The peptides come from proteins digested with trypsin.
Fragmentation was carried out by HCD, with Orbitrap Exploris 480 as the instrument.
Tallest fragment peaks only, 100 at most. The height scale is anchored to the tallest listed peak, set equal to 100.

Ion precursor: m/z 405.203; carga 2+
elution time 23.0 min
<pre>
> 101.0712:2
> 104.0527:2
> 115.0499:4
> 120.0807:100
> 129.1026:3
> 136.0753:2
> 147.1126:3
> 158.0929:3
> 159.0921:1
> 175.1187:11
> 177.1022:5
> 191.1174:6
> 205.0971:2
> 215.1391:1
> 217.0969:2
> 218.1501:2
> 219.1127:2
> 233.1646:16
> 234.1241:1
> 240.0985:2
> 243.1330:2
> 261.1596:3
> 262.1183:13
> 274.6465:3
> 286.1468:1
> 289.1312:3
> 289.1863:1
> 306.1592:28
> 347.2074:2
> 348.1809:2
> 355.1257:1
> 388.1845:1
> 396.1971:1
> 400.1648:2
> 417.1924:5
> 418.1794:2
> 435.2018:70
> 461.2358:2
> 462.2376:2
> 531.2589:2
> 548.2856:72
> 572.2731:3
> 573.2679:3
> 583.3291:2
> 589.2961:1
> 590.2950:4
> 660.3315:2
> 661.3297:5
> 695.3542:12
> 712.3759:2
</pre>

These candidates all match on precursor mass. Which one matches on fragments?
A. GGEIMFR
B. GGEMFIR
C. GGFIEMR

C - GGFIEMR. Matched b and y ions by option: 4 for A, 4 for B and 9 for C.

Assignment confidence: firm
Fragment annotation: 175.12 y1+, 306.16 y2+, 435.20 y3+, 548.29 y4+, 274.65 y4++, 695.35 y5+, 348.18 y5++, 115.05 b2+, 262.12 b3+, 158.09 y1-NH3+, 289.13 y2-NH3+, 417.19 y3-H2O+, 418.18 y3-NH3+, 531.26 y4-NH3+, 234.12 a3+, 396.20 p-H2O++, 177.10 int(GF-CO), 205.10 int(GF), 215.14 int(IE-CO), 233.16 int(FI-CO), 243.13 int(IE), 261.16 int(FI), 104.05 immonium M, 120.08 immonium F